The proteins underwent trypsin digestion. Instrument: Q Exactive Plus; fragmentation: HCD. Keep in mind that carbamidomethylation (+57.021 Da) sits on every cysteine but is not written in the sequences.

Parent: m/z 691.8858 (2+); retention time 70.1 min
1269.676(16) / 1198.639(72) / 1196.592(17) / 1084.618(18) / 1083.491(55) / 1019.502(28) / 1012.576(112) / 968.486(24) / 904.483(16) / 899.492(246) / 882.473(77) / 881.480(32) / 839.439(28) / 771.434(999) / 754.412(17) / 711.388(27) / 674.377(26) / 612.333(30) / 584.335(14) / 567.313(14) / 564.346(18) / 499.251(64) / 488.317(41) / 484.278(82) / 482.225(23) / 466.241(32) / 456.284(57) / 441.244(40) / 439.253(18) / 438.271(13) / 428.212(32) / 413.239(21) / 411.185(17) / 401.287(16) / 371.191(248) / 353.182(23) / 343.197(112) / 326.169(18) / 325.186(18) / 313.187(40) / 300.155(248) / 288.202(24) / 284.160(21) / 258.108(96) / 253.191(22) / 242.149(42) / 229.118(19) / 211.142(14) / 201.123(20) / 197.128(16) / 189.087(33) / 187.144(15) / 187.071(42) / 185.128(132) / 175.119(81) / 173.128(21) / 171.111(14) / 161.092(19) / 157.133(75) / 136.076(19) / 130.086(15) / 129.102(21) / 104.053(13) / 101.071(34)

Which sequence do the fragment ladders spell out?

A neutral mass of 1381.757 Da follows from the precursor at m/z 691.8858 with charge 2+.

y ions, from the C-terminus, starting at water plus a proton (19.018):
y1 175.119: +156.101 = R
y2 288.202: +113.083 = L/I
y4 488.317: +200.115 = possibly L/I + S, or T + V
y? 674.377: +186.060 = possibly W, or A + D, or E + G
y? 771.434: +97.057 = P
y? 899.492: +128.058 = Q
y? 1012.576: +113.084 = L/I
y? 1198.639: +186.063 = possibly W, or A + D, or E + G
y? 1269.676: +71.037 = A
Subtract the last y ion from the whole peptide (MH+): 113.09 = L/I

The b-ion series, read from the N-terminus, with a start of 1.007 (one proton):
b2 185.128: +184.121 = possibly A + L/I
b3 300.155: +115.027 = D
b4 371.191: +71.036 = A
b5 484.278: +113.087 = L/I
b6 612.333: +128.055 = Q

Putting the steps together: LADALQP(186.060 Da)(200.115 Da)LR. This is not a full sequence. Any L could be I.

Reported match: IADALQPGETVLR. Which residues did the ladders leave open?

186.060: GE, 186.064 by calculation
200.115: TV, 200.116 by calculation
Its calculated mass is 1381.757 Da, and the precursor gives 1381.757.

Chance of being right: 0.99
What each peak is:
imm(Q)	101.071
a2	157.133
int(TV-CO)	173.128
y1	175.119
b2	185.128
int(AD)	187.071
int(TV)	201.123
int(LQ)	242.149
int(ADA)	258.108
y2	288.202
b3	300.155
int(ALQ)	313.187
a4	343.197
b4-H2O	353.182
b4	371.191
int(DALQ)	428.212
y8-H2O++	441.244
a5	456.284
b5	484.278
y4	488.317
a6	584.335
b6	612.333
y6	674.377
y7-NH3	754.412
y7	771.434
y8-H2O	881.480
y8-NH3	882.473
y8	899.492
y9	1012.576
y11	1198.639
y12	1269.676
Likely co-fragmented peptide: TSLDEQM(ox)YLLR, 2+, precursor 692.84. Ions: b2 189.087, y3 401.287, y4 564.346, y5 711.388, y6 839.439, y7 968.486, y9 1196.592